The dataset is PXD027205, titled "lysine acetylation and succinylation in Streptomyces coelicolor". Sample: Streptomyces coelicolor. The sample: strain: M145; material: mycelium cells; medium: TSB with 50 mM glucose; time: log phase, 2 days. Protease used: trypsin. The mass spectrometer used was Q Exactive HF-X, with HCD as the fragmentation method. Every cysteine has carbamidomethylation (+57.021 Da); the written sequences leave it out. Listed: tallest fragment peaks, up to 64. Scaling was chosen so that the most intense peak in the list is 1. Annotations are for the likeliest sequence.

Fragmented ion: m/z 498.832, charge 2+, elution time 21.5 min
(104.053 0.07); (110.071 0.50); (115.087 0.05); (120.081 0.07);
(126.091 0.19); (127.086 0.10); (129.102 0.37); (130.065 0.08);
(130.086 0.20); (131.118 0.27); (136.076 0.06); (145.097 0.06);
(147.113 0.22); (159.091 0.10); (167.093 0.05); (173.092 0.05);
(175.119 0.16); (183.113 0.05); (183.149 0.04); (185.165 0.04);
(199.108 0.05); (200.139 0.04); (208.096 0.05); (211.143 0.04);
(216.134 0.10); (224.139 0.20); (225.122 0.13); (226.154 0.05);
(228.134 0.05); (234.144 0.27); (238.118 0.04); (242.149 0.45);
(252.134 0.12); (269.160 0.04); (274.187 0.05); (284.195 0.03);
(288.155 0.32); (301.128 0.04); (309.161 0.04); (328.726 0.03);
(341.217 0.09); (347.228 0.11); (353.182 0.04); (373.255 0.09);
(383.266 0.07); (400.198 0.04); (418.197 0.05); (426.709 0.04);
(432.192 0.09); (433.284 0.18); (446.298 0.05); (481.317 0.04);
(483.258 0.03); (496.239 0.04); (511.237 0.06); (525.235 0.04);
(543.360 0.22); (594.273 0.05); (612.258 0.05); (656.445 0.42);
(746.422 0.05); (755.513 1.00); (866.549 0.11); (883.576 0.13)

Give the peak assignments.
y1 (175.119), y2 (274.187), y3 (373.255), y4 (543.360), y5 (656.445), y5 2+ (328.726), y6 (755.513), y7 (883.576), b2 (242.149), b3 (341.217), y7-NH3 (866.549), b2-H2O (224.139), b2-NH3 (225.122), int. VIK(ac) (383.266), imm K(ac)-NH3 (126.091)

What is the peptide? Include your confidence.
IQVIK(ac)VVR
Probability: 99%
Runners-up: none in contention

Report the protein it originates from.
Large ribosomal subunit protein bL12 (rplL, P41102), residues 73 to 80.

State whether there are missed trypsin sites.
No missed cleavages.